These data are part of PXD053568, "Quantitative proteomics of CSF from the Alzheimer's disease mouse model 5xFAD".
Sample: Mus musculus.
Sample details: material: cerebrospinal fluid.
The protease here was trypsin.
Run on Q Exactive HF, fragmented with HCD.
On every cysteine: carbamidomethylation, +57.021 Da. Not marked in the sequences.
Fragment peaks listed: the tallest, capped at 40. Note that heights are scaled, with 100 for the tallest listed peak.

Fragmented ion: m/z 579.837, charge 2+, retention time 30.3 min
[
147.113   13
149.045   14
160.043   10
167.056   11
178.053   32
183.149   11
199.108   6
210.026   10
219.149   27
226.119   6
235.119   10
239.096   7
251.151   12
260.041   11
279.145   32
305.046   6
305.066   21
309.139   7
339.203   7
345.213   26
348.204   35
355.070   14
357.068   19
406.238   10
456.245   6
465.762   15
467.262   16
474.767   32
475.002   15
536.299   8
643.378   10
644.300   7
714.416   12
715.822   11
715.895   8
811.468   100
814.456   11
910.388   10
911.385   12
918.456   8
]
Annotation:
  147.113 y1
  183.149 a2
  199.108 internal PT
  226.119 internal QP
  235.119 internal HP
  251.151 internal IH
  339.203 internal LQP
  345.213 y3
  348.204 b3
  406.238 y8^2+
  456.245 y4-NH3
  465.762 y9-H2O^2+
  467.262 internal PAGLQ
  474.767 y9^2+
  643.378 y6
  714.416 y7
  811.468 y8
  814.456 b8
Potential peptides: {"PIHPAGLQPTK": 0.99}
Mods: none
Theoretical neutral mass: 1157.6557 Da
Share of listed intensity explained: 53%
Cleavages seen: 6 of 10
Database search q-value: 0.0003
Organism: Mus musculus
Observed mass: 1157.659 Da